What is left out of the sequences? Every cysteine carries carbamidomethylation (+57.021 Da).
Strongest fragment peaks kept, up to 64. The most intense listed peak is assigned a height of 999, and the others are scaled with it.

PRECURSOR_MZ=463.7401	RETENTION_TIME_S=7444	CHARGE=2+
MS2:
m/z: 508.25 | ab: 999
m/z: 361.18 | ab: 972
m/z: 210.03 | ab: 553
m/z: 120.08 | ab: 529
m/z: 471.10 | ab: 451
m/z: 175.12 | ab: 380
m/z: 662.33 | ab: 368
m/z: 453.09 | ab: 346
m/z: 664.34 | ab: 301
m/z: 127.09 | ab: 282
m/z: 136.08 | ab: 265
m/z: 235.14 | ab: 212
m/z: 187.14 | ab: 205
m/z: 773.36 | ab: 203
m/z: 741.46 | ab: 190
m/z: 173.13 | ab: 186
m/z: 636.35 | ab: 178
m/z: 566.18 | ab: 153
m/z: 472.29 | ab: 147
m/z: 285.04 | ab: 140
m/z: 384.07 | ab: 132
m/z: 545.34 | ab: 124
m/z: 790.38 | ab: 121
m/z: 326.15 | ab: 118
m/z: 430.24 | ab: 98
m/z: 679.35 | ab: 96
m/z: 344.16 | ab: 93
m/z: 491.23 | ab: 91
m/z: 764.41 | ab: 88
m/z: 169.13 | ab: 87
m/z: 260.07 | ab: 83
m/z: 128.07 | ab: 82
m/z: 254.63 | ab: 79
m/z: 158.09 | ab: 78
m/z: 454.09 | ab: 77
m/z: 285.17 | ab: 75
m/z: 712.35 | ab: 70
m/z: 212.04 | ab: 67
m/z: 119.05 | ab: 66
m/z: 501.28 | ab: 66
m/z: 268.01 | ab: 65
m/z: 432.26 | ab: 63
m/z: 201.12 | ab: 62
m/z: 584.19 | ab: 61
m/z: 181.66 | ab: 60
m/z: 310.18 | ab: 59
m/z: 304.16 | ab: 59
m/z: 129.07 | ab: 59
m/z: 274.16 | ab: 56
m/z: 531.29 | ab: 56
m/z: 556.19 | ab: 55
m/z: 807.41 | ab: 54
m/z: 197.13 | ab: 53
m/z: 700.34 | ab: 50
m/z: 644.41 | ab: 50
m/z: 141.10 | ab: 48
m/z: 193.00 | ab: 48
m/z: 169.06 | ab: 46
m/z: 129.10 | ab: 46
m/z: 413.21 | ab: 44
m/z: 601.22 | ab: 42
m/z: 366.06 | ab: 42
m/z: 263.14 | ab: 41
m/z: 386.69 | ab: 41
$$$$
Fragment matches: y1 175.12, y6 664.34, imm. Y 136.08, a2 235.14, y4 430.24, y1-17 158.09, y5 501.28, y4-17 413.21, b2 263.14
Ranked matches:
  YVYAPTGR 0.90
Formula: C43H63N11O12 | Calculated monoisotopic mass: 925.4658 Da | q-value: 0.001 | From protein: Phenolphthiocerol/phthiocerol polyketide synthase subunit E (ppsE, P9WQE1) | Residues: 1356-1363 | Taxon: Mycobacterium tuberculosis | Order taken from the database: Y1-V2, P5-G7

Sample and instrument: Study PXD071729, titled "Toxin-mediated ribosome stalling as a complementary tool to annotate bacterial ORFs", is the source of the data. Species of origin: Mycobacterium tuberculosis H37Rv. For digestion, trypsin was used. Mass spectrometer: Orbitrap Eclipse.